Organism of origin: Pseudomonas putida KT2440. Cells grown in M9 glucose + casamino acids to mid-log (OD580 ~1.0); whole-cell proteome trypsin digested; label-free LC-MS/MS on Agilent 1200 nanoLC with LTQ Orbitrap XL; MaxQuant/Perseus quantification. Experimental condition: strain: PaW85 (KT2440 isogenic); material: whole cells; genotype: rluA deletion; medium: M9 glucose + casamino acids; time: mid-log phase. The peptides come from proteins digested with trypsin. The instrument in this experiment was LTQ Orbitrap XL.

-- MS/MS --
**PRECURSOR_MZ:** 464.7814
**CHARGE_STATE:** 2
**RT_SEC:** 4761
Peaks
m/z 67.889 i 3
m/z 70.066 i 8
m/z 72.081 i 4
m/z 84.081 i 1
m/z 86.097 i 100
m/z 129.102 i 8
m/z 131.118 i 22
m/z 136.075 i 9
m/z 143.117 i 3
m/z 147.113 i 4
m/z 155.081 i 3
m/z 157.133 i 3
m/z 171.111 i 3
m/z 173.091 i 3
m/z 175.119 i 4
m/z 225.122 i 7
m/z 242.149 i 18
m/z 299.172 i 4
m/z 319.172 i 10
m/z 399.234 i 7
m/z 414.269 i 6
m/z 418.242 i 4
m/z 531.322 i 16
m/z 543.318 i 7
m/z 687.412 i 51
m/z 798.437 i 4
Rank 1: LQGVLVGSR - 0.99
Calculated mass: 927.5502 Da
Precursor mass error: -2.1 ppm
Intensity explained: 74%
Bond coverage: 6 of 8
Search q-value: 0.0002
Protein: Alcohol dehydrogenase, zinc-containing (PP_4760, Q88DR3)
Species: Pseudomonas putida
Neutral mass: 927.548 Da
Order not shown by the fragments: L1-Q2, G7-S8
Matched peaks: 86.097 (imm(L/I)) | 687.412 (y7) | 242.149 (b2) | 531.322 (y5) | 319.172 (y3) | 399.234 (y8-H2O^2) | 225.122 (b2-NH3) | 418.242 (y4) | 175.119 (y1) | 798.437 (y8-NH3) | 299.172 (b3) | 72.081 (imm(V))